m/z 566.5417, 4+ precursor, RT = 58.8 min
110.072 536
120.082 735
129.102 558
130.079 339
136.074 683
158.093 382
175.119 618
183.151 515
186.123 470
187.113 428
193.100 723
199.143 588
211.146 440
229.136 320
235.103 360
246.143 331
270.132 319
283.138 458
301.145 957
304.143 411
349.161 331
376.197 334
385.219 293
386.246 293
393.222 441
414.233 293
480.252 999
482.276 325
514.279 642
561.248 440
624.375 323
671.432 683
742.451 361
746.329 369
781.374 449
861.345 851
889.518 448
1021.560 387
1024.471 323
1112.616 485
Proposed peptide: GKDIPLLPGHGPDGQDVSSFAR [90%]
Formula: C99H155N29O32
Backbone bonds with an ion: 7 of 21
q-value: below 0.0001
Species: Corynebacterium glutamicum
Observed mass: 2262.138 Da
Order taken from the database: G1-K2, D3-I4, P5-L6, L7-Q15, D16-S18, F20-A21
Annotation: 175.119 (y1 +R), 393.222 (y3 +FA), 480.252 (y4 +S), 781.374 (y7 +DVS), 186.123 (b2 +GK), 414.233 (b4 +DI), 624.375 (b6 +PL), 158.093 (y1-NH3), 376.197 (y3-NH3), 283.138 (b3-H2O), 349.161 (internal PGHG), 110.072 (immonium H), 120.082 (immonium F)

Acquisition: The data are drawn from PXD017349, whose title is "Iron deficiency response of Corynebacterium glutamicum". The sample derives from Corynebacterium glutamicum ATCC 13032. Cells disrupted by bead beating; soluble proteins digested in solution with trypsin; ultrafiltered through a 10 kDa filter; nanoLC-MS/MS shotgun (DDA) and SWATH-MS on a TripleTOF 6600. Conditions of this sample: strain: ATCC 13032; genotype: wild type; material: cells; medium: glucose minimal medium; time: late exponential phase; treatment: regular iron; dose: 36 µM iron. The protease used was trypsin. Recorded on TripleTOF 6600.